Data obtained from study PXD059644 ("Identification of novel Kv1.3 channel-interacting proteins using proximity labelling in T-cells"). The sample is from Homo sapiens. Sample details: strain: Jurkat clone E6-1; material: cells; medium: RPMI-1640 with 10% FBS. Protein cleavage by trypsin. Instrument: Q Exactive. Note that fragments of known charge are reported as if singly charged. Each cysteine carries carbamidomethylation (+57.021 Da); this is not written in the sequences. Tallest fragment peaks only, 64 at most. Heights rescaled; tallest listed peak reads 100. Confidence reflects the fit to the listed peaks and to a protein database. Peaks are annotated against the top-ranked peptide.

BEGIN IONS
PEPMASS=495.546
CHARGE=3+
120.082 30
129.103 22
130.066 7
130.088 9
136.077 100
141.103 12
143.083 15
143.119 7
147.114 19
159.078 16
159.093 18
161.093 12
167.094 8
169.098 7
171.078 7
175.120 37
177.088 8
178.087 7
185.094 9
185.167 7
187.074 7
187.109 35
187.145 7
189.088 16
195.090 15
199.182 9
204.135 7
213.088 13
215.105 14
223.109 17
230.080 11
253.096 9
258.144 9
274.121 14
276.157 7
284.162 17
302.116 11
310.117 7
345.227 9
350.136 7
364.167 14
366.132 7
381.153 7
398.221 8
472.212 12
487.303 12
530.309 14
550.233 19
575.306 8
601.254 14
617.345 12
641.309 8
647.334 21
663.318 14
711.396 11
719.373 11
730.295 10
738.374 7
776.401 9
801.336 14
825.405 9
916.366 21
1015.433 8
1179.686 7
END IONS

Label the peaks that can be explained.
* 175.120 = y(1)+
* 472.212 = y(3)+
* 601.254 = y(4)+
* 730.295 = y(5)+
* 801.336 = y(6)+
* 916.366 = y(7)+
* 1015.433 = y(8)+
* 169.098 = b(2)+
* 141.103 = a(2)+
* 159.093 = immonium W

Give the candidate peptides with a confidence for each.
APDWVDAEECHR (99%)

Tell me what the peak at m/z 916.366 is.
m/z 916.366 represents y(7)+, namely the last 7 residues (DAEECHR), charge 1+.

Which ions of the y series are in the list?
y1, y3, y4, y5, y6, y7 and y8.

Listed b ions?
b2.